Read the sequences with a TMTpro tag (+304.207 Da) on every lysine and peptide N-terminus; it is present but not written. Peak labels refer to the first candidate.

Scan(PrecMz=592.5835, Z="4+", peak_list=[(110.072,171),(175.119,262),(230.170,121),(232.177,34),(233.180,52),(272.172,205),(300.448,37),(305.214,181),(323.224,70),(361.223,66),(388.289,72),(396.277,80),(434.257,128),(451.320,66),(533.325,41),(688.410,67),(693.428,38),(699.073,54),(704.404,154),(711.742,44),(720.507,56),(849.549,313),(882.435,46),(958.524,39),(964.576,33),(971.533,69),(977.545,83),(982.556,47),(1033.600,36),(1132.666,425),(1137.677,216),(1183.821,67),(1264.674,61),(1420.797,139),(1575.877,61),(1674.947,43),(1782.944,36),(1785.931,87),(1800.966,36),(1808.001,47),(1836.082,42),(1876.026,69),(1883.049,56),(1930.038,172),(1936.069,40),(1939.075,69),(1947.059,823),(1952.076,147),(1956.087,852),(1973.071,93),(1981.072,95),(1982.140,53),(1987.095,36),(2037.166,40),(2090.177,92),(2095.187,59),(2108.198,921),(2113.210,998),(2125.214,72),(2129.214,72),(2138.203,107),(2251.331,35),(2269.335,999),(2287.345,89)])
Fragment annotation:
- y1, 175.119
- y3, 720.507
- y4, 849.549
- y5, 964.576
- b1, 434.257
- b2, 533.325
- b5, 1137.677
- y6-H3PO4, 1033.600
- y7-H3PO4, 1132.666
- y11-H3PO4, 1836.082
- y11-H2O^2, 958.524
- b8-H3PO4, 1420.797
- b10-H3PO4, 1982.140
- intact tag, 305.214
Suggested sequence: EVGKDVS(+79.97)DEKLR (99%)
Mods: phosphorylation on S7
Formula: C81[13C]21H175N20[15N]6O34P
Monoisotopic mass: 2366.3028 Da
Error: +0.9 ppm
Measured neutral mass: 2366.305 Da

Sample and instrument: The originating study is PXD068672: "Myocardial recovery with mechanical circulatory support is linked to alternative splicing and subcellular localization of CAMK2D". The sample derives from Homo sapiens. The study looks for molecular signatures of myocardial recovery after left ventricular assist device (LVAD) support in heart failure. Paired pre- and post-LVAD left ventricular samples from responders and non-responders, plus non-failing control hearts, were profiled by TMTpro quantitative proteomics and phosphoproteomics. The sample: material: left ventricular myocardium. Proteolysis: trypsin. Tandem mass spectra were obtained on Q Exactive HF-X. The peak lists were processed by MaxQuant, which moves fragments of known charge to their 1+ m/z.